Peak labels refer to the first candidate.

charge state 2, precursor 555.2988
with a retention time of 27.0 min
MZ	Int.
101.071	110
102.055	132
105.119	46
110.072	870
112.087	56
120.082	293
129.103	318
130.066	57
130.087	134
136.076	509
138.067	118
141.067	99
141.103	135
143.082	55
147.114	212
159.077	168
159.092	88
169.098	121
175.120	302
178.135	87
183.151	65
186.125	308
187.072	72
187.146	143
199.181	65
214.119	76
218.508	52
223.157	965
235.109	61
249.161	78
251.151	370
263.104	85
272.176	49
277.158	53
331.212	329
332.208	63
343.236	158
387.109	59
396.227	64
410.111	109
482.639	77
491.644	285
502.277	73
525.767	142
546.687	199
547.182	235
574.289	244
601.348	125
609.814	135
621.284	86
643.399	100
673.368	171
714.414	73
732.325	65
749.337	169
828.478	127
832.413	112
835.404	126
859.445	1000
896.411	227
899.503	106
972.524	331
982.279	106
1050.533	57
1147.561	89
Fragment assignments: y1 +R = 175.120 | y3 +GV = 331.212 | y6 +IND = 673.368 | y7 +W = 859.445 | y8 +I = 972.524 | b2 +HI = 251.151 | a2 = 223.157 | Imm-H = 110.072 | Imm-R-NH3 = 112.087 | Imm-W = 159.092
Hits: {"HIWINDGVR": "very strong, 99%"}
Modified residues: none
Formula: C50H76N16O13
Calculated monoisotopic mass: 1108.5778 Da
Explained intensity: 39%
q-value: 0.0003
From protein: Mitochondrial carrier protein LEU5 (LEU5, P38702)
Location: 84-92
Protein's organism: Saccharomyces cerevisiae
Residues the ladder does not order: I4-D6, G7-V8

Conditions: This sample is of Saccharomyces cerevisiae origin. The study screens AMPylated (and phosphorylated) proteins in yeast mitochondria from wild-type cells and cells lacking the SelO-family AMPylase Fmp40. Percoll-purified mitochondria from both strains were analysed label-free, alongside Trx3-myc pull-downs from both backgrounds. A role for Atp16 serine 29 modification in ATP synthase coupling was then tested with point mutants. Proteolysis was carried out with trypsin. Fragmentation | HCD.